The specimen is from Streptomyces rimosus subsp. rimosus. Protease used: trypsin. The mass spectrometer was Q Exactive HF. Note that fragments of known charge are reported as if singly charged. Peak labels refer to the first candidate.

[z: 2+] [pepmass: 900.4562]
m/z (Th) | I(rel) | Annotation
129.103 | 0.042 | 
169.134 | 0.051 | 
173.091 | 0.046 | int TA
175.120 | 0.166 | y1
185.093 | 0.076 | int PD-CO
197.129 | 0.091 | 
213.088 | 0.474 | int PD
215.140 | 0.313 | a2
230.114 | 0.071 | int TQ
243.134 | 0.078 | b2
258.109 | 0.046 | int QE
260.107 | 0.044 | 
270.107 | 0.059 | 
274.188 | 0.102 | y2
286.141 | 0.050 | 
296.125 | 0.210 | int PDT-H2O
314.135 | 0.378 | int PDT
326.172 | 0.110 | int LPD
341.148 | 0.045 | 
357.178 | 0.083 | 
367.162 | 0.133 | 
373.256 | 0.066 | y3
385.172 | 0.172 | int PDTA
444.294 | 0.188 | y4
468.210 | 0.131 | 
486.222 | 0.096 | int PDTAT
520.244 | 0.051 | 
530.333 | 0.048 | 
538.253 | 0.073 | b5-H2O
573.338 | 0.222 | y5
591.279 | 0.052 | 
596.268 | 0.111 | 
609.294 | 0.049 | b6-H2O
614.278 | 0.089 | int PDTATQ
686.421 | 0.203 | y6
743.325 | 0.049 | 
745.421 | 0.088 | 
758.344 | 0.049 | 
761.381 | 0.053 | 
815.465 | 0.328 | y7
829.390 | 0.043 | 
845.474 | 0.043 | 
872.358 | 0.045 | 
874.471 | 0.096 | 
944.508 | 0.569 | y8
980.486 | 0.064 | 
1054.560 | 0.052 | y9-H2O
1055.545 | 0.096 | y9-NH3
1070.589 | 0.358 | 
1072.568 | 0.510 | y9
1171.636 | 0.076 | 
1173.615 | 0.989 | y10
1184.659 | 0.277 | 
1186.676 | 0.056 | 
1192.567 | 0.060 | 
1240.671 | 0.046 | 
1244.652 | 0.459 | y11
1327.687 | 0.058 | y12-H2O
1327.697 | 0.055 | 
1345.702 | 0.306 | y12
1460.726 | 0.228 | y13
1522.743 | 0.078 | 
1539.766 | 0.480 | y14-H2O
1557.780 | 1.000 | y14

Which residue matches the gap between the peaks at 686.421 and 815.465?
Peak-to-peak difference 129.044; matches glutamate (E), residue mass 129.043.

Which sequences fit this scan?
  ELPDTATQEEIEAVVR	99%

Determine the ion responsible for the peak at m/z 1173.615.
m/z 1173.615 corresponds to y10, i.e. the last 10 residues (TQEEIEAVVR), charge 1+.